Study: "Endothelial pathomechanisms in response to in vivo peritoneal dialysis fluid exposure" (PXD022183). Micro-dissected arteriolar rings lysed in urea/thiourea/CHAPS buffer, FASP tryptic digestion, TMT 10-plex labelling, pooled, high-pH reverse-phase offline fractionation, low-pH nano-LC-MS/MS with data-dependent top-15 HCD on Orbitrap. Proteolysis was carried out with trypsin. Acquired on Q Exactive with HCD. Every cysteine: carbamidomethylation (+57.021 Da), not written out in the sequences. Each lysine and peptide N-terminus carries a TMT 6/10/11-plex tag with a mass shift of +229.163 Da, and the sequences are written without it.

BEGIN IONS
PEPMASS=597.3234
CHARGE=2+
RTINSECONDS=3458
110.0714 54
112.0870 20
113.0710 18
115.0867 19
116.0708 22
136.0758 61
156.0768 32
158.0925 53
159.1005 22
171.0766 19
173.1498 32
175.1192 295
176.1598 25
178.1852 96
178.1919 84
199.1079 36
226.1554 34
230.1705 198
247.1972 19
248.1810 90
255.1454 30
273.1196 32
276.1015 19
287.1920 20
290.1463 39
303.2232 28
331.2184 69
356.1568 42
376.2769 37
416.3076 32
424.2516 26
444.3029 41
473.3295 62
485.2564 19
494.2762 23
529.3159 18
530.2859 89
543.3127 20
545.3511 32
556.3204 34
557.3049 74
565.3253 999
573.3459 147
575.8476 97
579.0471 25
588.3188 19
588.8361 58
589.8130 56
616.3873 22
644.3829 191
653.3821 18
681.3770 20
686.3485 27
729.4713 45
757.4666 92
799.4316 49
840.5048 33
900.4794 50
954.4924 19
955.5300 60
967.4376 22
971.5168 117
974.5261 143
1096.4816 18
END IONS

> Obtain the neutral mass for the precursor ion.
The calculation (m/z − 1.00728) × 2 returns 1192.632 Da.

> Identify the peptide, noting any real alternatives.
  TIEALM[+15.9949]DR, 0.99

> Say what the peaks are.
565.3253: p-CH4SO^2
175.1192: y1
230.1705: cleaved tag
644.3829: b4
573.3459: b3
757.4666: b5
557.3049: y5-CH4SO
331.2184: b1
955.5300: b7-CH4SO
158.0925: y1-NH3
799.4316: y7-CH4SO
729.4713: a5
444.3029: b2
290.1463: y2
840.5048: b6-CH4SO
545.3511: a3
416.3076: a2
273.1196: y2-NH3
303.2232: a1
686.3485: y6-CH4SO
616.3873: a4
112.0870: immonium R-NH3
588.3188: p-H2O^2

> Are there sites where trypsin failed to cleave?
Zero missed sites.

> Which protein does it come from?
Small ribosomal subunit protein bS6m (MRPS6, P82932), residues 25 to 32.